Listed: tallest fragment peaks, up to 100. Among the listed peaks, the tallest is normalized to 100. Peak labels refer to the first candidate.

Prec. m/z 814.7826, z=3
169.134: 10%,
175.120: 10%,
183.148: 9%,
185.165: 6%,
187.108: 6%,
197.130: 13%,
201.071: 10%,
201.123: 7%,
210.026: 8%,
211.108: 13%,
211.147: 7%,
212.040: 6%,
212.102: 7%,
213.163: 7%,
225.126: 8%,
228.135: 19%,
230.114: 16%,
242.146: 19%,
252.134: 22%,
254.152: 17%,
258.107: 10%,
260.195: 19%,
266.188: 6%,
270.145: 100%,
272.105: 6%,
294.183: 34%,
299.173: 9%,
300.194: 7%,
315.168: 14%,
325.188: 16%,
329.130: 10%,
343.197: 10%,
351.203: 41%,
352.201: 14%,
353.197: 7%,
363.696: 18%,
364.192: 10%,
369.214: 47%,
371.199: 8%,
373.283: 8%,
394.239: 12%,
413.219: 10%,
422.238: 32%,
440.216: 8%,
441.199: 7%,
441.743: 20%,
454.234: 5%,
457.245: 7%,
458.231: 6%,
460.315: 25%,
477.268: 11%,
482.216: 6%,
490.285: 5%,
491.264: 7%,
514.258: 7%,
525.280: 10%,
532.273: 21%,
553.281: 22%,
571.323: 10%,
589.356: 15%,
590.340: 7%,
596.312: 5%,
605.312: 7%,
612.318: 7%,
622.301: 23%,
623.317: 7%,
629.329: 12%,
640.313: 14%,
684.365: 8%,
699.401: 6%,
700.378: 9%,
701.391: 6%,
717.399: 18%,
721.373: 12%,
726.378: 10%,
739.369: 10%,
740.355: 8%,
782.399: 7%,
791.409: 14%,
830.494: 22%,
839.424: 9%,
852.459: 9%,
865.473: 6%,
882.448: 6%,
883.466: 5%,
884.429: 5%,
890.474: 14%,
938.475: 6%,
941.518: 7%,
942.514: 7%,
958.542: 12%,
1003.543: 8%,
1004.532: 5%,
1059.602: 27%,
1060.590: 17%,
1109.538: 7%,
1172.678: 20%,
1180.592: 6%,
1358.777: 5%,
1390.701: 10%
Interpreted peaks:
y2	260.20
y3	373.28
y4	460.32
y5	589.36
y7	830.49
y8	958.54
y9	1059.60
y10	1172.68
y12	1358.78
b2	270.15
b3	369.21
b4	532.27
b5	629.33
b6	726.38
y6-H2O	699.40
y6-NH3	700.38
y8-NH3	941.52
b2-H2O	252.13
b3-H2O	351.20
b4-H2O	514.26
a2	242.15
int(VGA)	228.14
int(PPV)	294.18
int(PVGA)	325.19
int(LTQ)	343.20
int(PPVGA)	422.24
int(VYPP)	457.25
int(PPVGAM)	553.28
y8-NH3 isotope	942.51
Interpretation: [+42.0106]-VQVYPPVGAMSVLTQLQESLLK
Est. probability: 85%
Modified residues: acetylation on the N-terminus
Molecular formula: C111H184N26O33S
Mass error: +0.8 ppm
Intensity explained: 48%
Bond coverage: 14 of 21
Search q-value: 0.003
Source protein: S-arrestin (Sag, P20443)
Residues: 89-110
Observed mass: 2441.326 Da
Order not shown by the fragments: V1-Q2, V7-M10, S11-V12, L16-Q17, L21-K22

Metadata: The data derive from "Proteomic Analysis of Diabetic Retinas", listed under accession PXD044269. The sample was taken from Mus musculus. Conditions of this sample: strain: C57BL/6J; material: retina; extract: global proteome (no glycan enrichment). Protein cleavage by trypsin. Spectra were acquired by HCD fragmentation; the instrument was LTQ Orbitrap Velos.